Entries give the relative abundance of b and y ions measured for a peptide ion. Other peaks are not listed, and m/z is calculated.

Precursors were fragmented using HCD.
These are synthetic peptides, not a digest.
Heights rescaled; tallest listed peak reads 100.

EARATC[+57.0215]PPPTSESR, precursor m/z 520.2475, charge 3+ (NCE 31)
(175.119,3) (y1)
(201.087,1) (b2)
(262.151,6) (y2)
(338.667,6) (y6(2+))
(345.155,15) (b6(2+))
(357.188,1) (b3)
(387.193,35) (y7(2+))
(391.194,1) (y3)
(393.682,24) (b7(2+))
(435.719,52) (y8(2+))
(442.208,9) (b8(2+))
(478.226,6) (y4)
(529.273,6) (b5)
(579.273,16) (y5)
(649.296,2) (b12(2+))
(676.326,100) (y6)
(679.828,3) (y12(2+))
(689.304,91) (b6)
(773.379,54) (y7)
(786.356,3) (b7)
(870.432,14) (y8)

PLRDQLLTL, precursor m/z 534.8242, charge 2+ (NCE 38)
(132.102,22) (y1)
(211.144,2) (b2)
(233.150,54) (y2)
(241.640,4) (b4(2+))
(305.669,37) (b5(2+))
(346.234,1) (y3)
(362.211,21) (b6(2+))
(367.245,7) (b3)
(418.753,1) (b7(2+))
(469.277,2) (b8(2+))
(482.272,23) (b4)
(610.331,79) (b5)
(723.415,100) (b6)
(836.499,40) (b7)
(858.504,3) (y7)
(937.547,4) (b8)
(971.588,2) (y8)

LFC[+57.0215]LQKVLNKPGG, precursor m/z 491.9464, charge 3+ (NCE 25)
(230.114,19) (y3)
(261.160,13) (b2)
(293.171,1) (y6(2+))
(342.706,1) (y7(2+))
(358.208,3) (y4)
(395.718,1) (b6(2+))
(406.753,4) (y8(2+))
(421.190,7) (b3)
(445.252,1) (b7(2+))
(470.782,3) (y9(2+))
(472.251,9) (y5)
(527.324,13) (y10(2+))
(534.274,1) (b4)
(585.336,15) (y6)
(607.340,100) (y11(2+))
(662.333,3) (b5)
(680.874,60) (y12(2+))
(684.404,8) (y7)
(790.428,2) (b6)
(812.499,5) (y8)
(889.496,2) (b7)
(940.557,2) (y9)
(1053.641,1) (y10)

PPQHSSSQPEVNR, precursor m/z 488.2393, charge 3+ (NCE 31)
(175.119,7) (y1)
(230.619,5) (b4(2+))
(274.135,5) (b5(2+))
(289.162,6) (y2)
(307.666,50) (y5(2+))
(317.651,12) (b6(2+))
(361.167,5) (b7(2+))
(388.230,17) (y3)
(425.196,15) (b8(2+))
(460.230,11) (b4)
(517.273,13) (y4)
(614.326,100) (y5)
(721.326,13) (b7)
(849.385,15) (b8)

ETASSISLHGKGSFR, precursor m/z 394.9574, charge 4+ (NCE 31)
(175.119,22) (y1)
(231.098,2) (b2)
(263.477,2) (y7(3+))
(297.672,1) (y5(2+))
(322.187,3) (y2)
(326.182,4) (y6(2+))
(330.182,5) (y9(3+))
(367.877,2) (y10(3+))
(390.203,6) (b12(3+))
(394.712,73) (y7(2+))
(396.888,1) (y11(3+))
(409.219,2) (y3)
(425.898,2) (y12(3+))
(449.577,14) (y13(3+))
(451.254,15) (y8(2+))
(466.241,18) (y4)
(483.260,1) (y14(3+))
(494.770,100) (y9(2+))
(551.312,32) (y10(2+))
(594.336,10) (y5)
(594.828,26) (y11(2+))
(638.344,15) (y12(2+))
(651.357,45) (y6)
(788.416,15) (y7)
(901.500,2) (y8)
(988.532,3) (y9)

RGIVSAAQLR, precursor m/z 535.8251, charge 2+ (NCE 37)
(175.119,100) (y1)
(214.130,2) (b2)
(288.203,6) (y2)
(292.679,5) (b6(2+))
(327.214,6) (b3)
(328.198,9) (b7(2+))
(416.262,2) (y3)
(426.282,8) (b4)
(487.299,12) (y4)
(513.314,13) (b5)
(558.336,14) (y5)
(584.352,58) (b6)
(645.368,38) (y6)
(655.389,57) (b7)
(744.436,34) (y7)
(783.447,59) (b8)
(857.520,17) (y8)
(896.531,20) (b9)
(914.542,58) (y9)